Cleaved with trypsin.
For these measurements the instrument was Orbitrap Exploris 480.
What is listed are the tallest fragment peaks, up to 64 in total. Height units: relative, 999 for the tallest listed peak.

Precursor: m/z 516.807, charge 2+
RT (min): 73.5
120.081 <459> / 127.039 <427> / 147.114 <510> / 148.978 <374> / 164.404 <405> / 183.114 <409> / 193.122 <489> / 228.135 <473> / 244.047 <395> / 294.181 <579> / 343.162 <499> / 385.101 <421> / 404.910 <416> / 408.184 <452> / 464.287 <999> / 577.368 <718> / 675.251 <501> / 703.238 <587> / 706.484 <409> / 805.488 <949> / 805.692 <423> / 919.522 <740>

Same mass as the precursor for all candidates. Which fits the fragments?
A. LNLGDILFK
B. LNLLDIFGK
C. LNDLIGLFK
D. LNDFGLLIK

Result: C, LNDLIGLFK. A count of matched b and y ions gives 5 for A, 5 for B, 8 for C and 5 for D.

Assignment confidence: confident, 99%
Fragment ions: {"464.287": "y4", "805.488": "y7", "919.522": "y8", "577.368": "y5", "294.181": "y2", "147.114": "y1", "343.162": "b3", "228.135": "b2", "120.081": "immonium F"}